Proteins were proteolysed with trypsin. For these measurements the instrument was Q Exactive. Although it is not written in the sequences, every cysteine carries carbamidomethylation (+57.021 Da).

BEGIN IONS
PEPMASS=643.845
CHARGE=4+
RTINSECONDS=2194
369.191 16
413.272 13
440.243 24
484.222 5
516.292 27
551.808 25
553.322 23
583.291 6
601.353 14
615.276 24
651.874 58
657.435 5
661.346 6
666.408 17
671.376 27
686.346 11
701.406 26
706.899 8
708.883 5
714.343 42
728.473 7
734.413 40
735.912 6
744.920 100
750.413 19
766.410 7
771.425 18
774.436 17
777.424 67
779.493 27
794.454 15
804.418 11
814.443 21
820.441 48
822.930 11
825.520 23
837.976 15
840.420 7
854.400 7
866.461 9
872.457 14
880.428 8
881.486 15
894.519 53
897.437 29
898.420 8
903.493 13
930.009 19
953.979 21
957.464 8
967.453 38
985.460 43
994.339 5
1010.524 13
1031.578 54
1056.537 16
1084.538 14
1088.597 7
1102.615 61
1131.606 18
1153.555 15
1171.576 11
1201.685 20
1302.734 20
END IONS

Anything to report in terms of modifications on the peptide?
Reportable modification: yes; acetylation on the N-terminus.

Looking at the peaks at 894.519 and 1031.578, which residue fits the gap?
The distance between the peaks is 137.059, which fits the residue mass of histidine (H), 137.059.

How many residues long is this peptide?
Length: 24 residues.

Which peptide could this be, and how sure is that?
1) [Acetyl]-AEESRVPSSVSVTVAHDLLLAGHR 0.99

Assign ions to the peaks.
- y14 2+, 744.920
- y22 3+, 777.424
- y10, 1102.615
- y12 2+, 651.874
- y9, 1031.578
- y8, 894.519
- y23 3+, 820.441
- b9, 985.460
- b6, 714.343
- y21 3+, 734.413
- b9-H2O, 967.453
- b17 2+, 897.437
- y7, 779.493
- y9 2+, 516.292
- y13 2+, 701.406
- y10 2+, 551.808
- y4, 440.243
- b5, 615.276
- y5, 553.322
- b18 2+, 953.979
- y12, 1302.734
- y11, 1201.685
- y18 2+, 930.009
- y6, 666.408
- a10, 1056.537
- b11-H2O, 1153.555
- y15 2+, 794.454
- y16 2+, 837.976
- y17 2+, 881.486
- b10, 1084.538
- y11 2+, 601.353
- b19 2+, 1010.524
- b11, 1171.576
- b13 2+, 686.346
- a9, 957.464
- b8-H2O, 880.428
- b8, 898.420
- y14-H2O 2+, 735.912

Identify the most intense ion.
m/z: 744.920 | Ion: y14 2+ | Description: the last 14 residues (SVTVAHDLLLAGHR), charge 2+

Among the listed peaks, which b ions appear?
b5, b6, b8, b9, b10, b11, b13, b17, b18 and b19.

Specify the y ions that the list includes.
y4, y5, y6, y7, y8, y9, y10, y11, y12, y13, y14, y15, y16, y17, y18, y21, y22 and y23.